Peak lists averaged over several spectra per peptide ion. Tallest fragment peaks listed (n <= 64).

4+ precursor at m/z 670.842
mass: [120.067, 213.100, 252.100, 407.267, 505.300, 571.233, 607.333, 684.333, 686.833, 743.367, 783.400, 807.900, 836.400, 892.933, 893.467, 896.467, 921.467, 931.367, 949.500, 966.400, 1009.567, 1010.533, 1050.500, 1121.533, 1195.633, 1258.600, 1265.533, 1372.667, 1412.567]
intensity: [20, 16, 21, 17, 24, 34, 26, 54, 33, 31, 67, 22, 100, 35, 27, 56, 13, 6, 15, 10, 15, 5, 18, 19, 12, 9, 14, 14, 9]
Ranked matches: {"DPATEGIVLIGEIGGHAEENAAEFLK": "85%", "PDATEGIVLIGEIGGHAEENAAEFLK": "10%"}
PTMs: none | Calculated mass: 2679.3392 Da | Protein match: Succinate--CoA ligase [ADP/GDP-forming] subunit alpha, mitochondrial (Suclg1, P13086) | Location: 246-271 | Protein's organism: Rattus norvegicus | Order not fixed by the main ion series: D1-G6, E19-A21, A22-E23, F24-K26
Fragment annotation under the best match: {"y3": 407.267, "b6": 571.233, "y5": 607.333, "b7": 684.333, "y13++": 686.833, "y14++": 743.367, "b8": 783.400, "y15++": 807.900, "y16++": 836.400, "y17++": 892.933, "b9": 896.467, "y8": 921.467, "y18++": 949.500, "b10": 1009.567, "y9": 1050.500, "y10": 1121.533, "b12": 1195.633, "y11": 1258.600, "y13": 1372.667}

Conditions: The sample material stems from Rattus norvegicus. Fragmentation by CID.